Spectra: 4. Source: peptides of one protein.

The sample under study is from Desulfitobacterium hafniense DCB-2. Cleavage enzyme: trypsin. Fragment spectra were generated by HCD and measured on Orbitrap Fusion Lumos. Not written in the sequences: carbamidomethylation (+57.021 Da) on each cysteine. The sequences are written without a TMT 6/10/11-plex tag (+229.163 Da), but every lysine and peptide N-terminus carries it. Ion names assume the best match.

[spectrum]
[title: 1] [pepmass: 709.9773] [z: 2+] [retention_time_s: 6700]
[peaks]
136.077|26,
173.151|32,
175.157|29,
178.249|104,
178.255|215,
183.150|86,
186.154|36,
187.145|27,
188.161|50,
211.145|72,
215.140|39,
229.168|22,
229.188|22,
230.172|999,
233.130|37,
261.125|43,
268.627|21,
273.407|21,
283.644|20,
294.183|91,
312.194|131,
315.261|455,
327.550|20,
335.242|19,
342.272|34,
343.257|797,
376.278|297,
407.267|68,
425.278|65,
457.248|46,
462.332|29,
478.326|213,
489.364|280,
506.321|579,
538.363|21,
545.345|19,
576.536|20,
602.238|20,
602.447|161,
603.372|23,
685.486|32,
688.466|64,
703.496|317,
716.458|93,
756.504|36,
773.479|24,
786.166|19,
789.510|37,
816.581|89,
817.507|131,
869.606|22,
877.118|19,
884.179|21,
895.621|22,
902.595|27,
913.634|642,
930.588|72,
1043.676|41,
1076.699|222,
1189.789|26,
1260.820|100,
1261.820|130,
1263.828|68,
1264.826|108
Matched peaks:
376.28,y1
489.36,y2
602.45,y3
703.50,y4
816.58,y5
913.63,y6
1076.70,y7
343.26,b1
506.32,b2
603.37,b3
716.46,b4
817.51,b5
930.59,b6
1043.68,b7
685.49,y4-18
895.62,y6-18
315.26,a1
478.33,a2
688.47,a4
789.51,a5
902.60,a6
183.15,internal PI-28
187.15,internal IT-28
211.15,internal PI
215.14,internal IT
233.13,internal YP-28
261.13,internal YP
294.18,internal PIT-18
312.19,internal PIT
425.28,internal PITI
538.36,internal PITIL
136.08,imm(Y)
230.17,intact tag
Match: LYPITILK
Est. probability: 0.99

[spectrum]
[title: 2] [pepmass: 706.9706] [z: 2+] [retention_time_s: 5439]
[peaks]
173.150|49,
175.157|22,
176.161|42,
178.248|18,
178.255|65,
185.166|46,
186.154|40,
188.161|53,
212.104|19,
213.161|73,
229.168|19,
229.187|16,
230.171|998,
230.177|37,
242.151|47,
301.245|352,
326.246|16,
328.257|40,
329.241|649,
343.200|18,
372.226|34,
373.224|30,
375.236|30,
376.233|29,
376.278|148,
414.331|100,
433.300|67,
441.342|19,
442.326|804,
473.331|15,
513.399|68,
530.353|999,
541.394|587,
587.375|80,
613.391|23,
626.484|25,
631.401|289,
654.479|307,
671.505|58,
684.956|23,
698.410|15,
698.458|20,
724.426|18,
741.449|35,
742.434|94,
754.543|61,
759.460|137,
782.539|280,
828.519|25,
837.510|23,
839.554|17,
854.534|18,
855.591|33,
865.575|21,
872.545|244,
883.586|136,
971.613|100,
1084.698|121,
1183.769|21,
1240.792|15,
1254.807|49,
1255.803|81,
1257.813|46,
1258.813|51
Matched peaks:
376.28,y1
433.30,y2
530.35,y3
631.40,y4
759.46,y5
872.55,y6
971.61,y7
1084.70,y8
329.24,b1
442.33,b2
541.39,b3
654.48,b4
782.54,b5
883.59,b6
613.39,y4-18
741.45,y5-18
742.43,y5-17
854.53,y6-18
865.58,b6-18
301.25,a1
414.33,a2
513.40,a3
626.48,a4
754.54,a5
855.59,a6
698.46,parent-17^2
185.17,internal LV-28
213.16,internal LV
242.15,internal LQ
326.25,internal LVL
343.20,internal LQT
230.17,intact tag
Match: VLVLQTPGK
Est. probability: 0.99

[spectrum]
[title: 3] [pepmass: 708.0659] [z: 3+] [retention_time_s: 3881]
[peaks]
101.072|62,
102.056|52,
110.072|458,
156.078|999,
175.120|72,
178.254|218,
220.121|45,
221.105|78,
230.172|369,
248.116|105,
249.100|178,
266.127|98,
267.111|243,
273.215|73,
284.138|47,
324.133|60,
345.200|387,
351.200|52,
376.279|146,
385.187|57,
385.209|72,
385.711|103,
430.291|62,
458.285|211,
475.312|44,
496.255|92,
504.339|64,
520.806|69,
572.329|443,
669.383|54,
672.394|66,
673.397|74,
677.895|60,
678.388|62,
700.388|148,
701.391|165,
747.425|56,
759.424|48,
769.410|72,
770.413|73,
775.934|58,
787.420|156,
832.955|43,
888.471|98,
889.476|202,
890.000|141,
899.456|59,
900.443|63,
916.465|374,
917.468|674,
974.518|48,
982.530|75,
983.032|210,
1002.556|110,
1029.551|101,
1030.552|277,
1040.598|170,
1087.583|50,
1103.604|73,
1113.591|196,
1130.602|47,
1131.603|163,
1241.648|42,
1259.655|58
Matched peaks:
376.28,y1
504.34,y2
747.43,y4
1040.60,y7
520.81,y7^2
775.93,y11^2
832.96,y12^2
345.20,b1
458.29,b2
572.33,b3
669.38,b4
430.29,a2
101.07,imm(Q)
102.06,imm(E)
230.17,intact tag
Match: DLNPQERPPVNEQK
Est. probability: 0.99

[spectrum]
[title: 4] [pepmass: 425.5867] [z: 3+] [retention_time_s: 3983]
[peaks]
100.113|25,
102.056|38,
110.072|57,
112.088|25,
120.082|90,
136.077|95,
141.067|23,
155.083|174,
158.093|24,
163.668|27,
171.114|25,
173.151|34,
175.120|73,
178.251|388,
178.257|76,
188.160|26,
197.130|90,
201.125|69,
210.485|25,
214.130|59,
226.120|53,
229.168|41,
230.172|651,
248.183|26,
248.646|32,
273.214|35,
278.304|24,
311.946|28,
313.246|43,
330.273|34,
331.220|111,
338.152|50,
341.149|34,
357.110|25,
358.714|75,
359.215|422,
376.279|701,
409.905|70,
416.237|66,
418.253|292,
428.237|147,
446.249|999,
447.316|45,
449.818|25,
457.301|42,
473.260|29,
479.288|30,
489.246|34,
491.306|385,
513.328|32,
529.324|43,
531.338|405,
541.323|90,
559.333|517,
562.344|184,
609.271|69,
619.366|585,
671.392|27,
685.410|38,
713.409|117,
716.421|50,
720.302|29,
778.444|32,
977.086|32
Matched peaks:
376.28,y1
491.31,y2
562.34,y3
619.37,y4
716.42,y5
358.71,y5^2
359.22,b1
446.25,b2
559.33,b3
713.41,b5
428.24,b2-18
541.32,b3-18
331.22,a1
418.25,a2
531.34,a3
685.41,a5
155.08,internal PG
201.13,internal SL
226.12,internal PGA
341.15,internal PGAD
102.06,imm(E)
230.17,intact tag
Match: ESLPGADK
Est. probability: 0.99

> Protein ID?
DNA mismatch repair protein MutL (mutL, B8FWE6).

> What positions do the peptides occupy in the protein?
VLVLQTPGK (195-203), LYPITILK (281-288), ESLPGADK (347-354), DLNPQERPPVNEQK (433-446).

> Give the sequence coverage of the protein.
5% of the protein: 39 of 730 residues.